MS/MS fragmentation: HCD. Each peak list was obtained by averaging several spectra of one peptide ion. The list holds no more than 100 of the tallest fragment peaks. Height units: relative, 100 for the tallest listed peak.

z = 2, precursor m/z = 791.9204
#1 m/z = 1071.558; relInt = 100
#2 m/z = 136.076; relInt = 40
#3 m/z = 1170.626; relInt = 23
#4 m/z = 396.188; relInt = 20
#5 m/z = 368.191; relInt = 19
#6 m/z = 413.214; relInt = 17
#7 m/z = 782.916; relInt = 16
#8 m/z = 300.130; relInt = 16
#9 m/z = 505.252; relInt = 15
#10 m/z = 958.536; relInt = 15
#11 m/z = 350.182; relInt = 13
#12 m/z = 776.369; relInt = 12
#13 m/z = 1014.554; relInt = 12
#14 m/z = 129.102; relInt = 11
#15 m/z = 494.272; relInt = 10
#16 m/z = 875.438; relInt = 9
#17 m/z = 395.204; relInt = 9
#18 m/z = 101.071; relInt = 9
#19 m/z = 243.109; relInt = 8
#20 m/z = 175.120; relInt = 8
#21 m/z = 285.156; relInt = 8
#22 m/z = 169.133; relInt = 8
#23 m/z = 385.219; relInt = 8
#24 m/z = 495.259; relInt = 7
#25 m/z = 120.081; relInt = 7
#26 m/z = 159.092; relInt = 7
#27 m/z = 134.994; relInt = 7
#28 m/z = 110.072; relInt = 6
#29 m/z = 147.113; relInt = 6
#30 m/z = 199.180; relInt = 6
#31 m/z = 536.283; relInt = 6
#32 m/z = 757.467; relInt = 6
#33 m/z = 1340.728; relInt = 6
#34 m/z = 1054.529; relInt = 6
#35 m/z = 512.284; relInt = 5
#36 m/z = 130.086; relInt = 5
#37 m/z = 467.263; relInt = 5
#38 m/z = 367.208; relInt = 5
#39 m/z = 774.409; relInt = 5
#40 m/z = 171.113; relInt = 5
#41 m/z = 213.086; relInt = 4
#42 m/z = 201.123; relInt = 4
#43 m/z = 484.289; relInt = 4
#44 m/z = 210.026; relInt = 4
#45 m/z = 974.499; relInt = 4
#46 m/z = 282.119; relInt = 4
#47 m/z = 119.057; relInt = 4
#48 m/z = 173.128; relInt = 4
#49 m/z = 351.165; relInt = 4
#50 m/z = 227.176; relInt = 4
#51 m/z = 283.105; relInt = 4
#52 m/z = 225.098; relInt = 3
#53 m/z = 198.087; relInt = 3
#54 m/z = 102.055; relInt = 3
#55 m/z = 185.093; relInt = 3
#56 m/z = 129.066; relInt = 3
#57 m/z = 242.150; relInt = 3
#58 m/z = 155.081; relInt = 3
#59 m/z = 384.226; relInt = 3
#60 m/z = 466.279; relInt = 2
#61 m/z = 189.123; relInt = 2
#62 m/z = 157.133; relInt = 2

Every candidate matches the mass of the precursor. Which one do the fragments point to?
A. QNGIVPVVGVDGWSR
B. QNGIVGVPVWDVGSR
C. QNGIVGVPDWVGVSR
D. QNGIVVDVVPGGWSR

Select A (QNGIVPVVGVDGWSR).

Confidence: 99%
Fragment matches:
ion	m/z
a1	101.07
imm(W)	159.09
int(GI)	171.11
y1	175.12
b2-H2O	225.10
b2	243.11
b3-H2O	282.12
b3-NH3	283.11
int(NGI)	285.16
b3	300.13
int(NGIV)	384.23
a4	385.22
b4-H2O	395.20
b4-NH3	396.19
b4	413.21
a5	484.29
b5-H2O	494.27
b5-NH3	495.26
y4	505.25
b5	512.28
y10²⁺	536.28
y7	776.37
prec-H2O²⁺	782.92
y8	875.44
y9	974.50
y10-NH3	1054.53
y10	1071.56
y11	1170.63
y13	1340.73